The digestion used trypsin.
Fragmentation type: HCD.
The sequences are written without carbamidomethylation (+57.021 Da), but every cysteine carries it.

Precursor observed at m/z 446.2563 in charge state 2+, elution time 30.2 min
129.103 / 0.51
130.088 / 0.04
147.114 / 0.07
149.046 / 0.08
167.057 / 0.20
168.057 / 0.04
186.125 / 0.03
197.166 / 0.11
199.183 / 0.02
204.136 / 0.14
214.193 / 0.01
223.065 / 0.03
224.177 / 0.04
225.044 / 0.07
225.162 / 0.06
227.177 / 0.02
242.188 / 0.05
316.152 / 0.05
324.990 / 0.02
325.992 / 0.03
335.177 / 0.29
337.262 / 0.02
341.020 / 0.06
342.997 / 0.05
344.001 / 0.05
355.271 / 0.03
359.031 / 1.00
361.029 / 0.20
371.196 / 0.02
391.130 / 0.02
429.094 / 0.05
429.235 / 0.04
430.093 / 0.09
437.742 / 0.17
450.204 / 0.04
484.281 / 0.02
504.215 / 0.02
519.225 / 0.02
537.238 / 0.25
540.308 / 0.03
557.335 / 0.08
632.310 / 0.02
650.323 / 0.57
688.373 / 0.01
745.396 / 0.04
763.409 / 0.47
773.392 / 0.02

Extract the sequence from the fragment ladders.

The precursor at m/z 446.2563 with charge 2+ has a neutral mass of 890.498 Da.

y series, C-terminal residue first, counted from water plus a proton (19.018):
y1 147.114: +128.096 = K
y2 204.136: +57.022 = G
y3 335.177: +131.041 = M
y4 450.204: +115.027 = D
y5 537.238: +87.034 = S
y6 650.323: +113.085 = L/I
y7 763.409: +113.086 = L/I
Step from the final y ion to the whole peptide (MH+): 128.10 = K

Beginning at a proton (1.007), read the b ions from the N-terminus:
b2 242.188: +241.181 = perhaps K + L/I (order unknown)
b3 355.271: +113.083 = L/I
b5 557.335: +202.064 = perhaps A + M, or D + S (order unknown)
b6 688.373: +131.038 = M
b7 745.396: +57.023 = G
Spacing between the final b ion and MH+ minus water: 128.10 = K

The spectrum matches KLISDMGK, whose calculated mass is 890.490 Da. Telling L from I takes more than these masses.

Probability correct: 0.99
Matched peaks:
  129.103 y1-H2O
  130.088 y1-NH3
  147.114 y1
  186.125 y2-H2O
  199.183 internal-LI-CO
  204.136 y2
  214.193 a2
  224.177 b2-H2O
  225.162 b2-NH3
  227.177 internal-LI
  242.188 b2
  316.152 internal-ISD
  335.177 y3
  337.262 b3-H2O
  355.271 b3
  391.130 internal-SDMG
  429.235 internal-LISD
  437.742 parent-NH3 2+
  450.204 y4
  519.225 y5-H2O
  537.238 y5
  540.308 b5-NH3
  557.335 b5
  632.310 y6-H2O
  650.323 y6
  688.373 b6
  745.396 b7
  763.409 y7